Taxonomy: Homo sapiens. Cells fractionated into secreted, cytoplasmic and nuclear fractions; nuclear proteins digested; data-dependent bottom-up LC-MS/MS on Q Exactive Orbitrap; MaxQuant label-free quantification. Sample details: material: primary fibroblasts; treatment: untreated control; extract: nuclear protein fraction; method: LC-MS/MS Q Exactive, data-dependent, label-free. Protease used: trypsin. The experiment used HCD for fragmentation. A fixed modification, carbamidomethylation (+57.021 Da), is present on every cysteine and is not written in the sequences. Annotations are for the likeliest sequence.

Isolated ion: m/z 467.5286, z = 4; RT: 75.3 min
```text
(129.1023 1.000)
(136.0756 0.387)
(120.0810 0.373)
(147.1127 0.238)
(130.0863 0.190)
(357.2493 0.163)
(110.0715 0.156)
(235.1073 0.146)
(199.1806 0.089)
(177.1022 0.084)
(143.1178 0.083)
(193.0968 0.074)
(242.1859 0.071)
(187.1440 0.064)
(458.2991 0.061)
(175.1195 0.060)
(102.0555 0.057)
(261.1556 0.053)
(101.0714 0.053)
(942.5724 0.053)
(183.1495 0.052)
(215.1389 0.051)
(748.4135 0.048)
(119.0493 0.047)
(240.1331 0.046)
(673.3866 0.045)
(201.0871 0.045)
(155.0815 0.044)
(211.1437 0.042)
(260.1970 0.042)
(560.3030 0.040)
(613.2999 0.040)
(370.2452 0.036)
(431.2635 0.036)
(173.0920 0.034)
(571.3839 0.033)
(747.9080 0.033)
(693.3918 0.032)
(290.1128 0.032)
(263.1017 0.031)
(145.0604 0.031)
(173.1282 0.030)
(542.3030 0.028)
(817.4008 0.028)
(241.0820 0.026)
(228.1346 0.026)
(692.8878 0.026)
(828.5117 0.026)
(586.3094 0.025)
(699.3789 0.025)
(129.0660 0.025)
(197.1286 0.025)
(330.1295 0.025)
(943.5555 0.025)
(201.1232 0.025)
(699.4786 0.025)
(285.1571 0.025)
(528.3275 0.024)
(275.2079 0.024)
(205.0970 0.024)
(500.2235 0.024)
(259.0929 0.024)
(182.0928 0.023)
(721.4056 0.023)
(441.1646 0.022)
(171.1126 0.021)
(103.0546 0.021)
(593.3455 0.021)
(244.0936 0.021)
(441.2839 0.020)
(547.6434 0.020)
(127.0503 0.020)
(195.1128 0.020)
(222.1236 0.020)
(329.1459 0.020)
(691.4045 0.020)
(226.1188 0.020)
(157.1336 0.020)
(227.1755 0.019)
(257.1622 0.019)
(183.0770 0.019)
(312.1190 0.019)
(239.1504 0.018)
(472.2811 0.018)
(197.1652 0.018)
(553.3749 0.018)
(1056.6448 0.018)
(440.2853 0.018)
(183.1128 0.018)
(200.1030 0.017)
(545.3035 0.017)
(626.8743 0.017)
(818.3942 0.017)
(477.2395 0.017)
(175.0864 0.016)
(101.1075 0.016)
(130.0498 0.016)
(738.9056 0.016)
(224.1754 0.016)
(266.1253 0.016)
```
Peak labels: 147.1127 [y1] | 260.1970 [y2] | 357.2493 [y3] | 458.2991 [y4] | 571.3839 [y5] | 699.4786 [y6] | 828.5117 [y7] | 942.5724 [y8] | 528.3275 [y9++] | 692.8878 [y12++] | 547.6434 [y14+++] | 227.1755 [b2] | 129.1023 [y1-H2O] | 130.0863 [y1-NH3] | 242.1859 [y2-H2O] | 440.2853 [y4-H2O] | 553.3749 [y5-H2O] | 747.9080 [y13-H2O++] | 748.4135 [y13-NH3++] | 199.1806 [a2] | 312.1190 [internal AEE-H2O] | 329.1459 [internal QAE] | 330.1295 [internal AEE] | 370.2452 [internal LKQ] | 441.2839 [internal LKQA] | 101.0714 [imm(Q)] | 101.1075 [imm(K)] | 102.0555 [imm(E)] | 693.3918 [y12++ iso1]
Rank 1: ILKQAEELNEKLTPLK
Confidence: 0.99
Runners-up: -
Mods: none; Theoretical neutral mass: 1866.0826 Da; Precursor mass error: +1.4 ppm; Intensity explained: 45%; Protein: ATP-dependent DNA helicase Q1 (RECQL, P46063); Taxon: Homo sapiens; Measured neutral mass: 1866.085 Da; Residues whose order the peaks leave open: K3-Q4, A5-E7